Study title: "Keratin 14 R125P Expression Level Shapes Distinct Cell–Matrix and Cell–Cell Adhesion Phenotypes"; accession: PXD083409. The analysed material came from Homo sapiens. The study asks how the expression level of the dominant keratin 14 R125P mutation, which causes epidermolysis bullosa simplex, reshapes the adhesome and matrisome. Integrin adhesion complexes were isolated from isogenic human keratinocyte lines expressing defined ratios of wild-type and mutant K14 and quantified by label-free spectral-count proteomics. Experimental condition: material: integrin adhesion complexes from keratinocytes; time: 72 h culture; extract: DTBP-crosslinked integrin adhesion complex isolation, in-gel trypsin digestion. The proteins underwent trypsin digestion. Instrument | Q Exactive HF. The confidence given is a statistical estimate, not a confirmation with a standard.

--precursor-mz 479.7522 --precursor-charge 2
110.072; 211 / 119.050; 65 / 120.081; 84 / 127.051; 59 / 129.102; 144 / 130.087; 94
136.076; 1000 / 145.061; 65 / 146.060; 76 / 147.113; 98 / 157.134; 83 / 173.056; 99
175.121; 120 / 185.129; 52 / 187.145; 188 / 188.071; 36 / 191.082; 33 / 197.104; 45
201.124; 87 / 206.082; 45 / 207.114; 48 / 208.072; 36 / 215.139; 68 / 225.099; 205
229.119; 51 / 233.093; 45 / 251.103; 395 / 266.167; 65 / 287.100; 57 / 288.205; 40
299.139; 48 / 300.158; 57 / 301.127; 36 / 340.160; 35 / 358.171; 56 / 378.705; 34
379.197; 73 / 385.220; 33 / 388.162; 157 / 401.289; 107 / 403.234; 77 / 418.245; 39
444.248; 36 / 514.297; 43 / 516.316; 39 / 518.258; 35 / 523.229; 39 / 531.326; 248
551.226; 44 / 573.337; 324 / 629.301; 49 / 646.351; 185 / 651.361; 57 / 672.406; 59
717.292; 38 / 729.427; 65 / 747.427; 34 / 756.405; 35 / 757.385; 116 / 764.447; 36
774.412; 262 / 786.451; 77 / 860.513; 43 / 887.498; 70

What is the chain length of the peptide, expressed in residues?
Number of residues: 8.

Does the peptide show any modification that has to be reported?
Yes, the following: acetylation on the N-terminus.

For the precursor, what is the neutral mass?
Using (m/z − 1.00728) × 2, the mass is 957.490 Da.

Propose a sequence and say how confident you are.
[Acetyl]-AAQKDQQK (0.99)

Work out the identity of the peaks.
129.102: y1-H2O+; 130.087: y1-NH3+; 147.113: y1+; 378.705: y6-H2O++; 379.197: y6-NH3++; 385.220: y3-H2O+; 403.234: y3+; 518.258: y4+; 646.351: y5+; 756.405: y6-H2O+; 757.385: y6-NH3+; 774.412: y6+